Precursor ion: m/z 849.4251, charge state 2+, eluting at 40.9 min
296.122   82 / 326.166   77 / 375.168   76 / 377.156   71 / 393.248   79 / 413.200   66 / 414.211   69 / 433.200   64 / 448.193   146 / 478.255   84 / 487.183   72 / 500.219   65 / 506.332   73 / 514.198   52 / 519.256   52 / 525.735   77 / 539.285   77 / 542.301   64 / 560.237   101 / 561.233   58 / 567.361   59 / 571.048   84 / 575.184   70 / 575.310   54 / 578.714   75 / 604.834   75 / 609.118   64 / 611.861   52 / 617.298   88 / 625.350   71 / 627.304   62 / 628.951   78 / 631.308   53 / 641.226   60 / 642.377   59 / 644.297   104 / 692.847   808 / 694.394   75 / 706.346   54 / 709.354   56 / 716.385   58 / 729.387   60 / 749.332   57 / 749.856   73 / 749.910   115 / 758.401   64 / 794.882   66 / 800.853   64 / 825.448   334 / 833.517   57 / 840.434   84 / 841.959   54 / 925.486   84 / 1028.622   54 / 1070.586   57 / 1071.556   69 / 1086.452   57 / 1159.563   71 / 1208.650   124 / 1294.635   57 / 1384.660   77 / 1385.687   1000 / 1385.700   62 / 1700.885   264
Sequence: DVVPESVM[Oxidation]PSYAFLK
How sure: low
Observed mass: 1696.836 Da
Assignments: y12(2+) at 692.85, y7 at 825.45, int. PESVM[Oxidation] at 560.24, precursor-H2O(2+) at 840.43, y12 at 1384.66, y9 at 1071.56, b6 at 627.30

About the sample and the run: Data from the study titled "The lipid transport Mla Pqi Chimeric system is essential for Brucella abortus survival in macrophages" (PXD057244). Taxon: Brucella abortus. Conditions of this sample: material: cell lysate; extract: Strep-tag affinity pull-down of MpcA (MagStrep XT beads). Proteins were digested with trypsin. The instrument in this experiment was timsTOF Pro.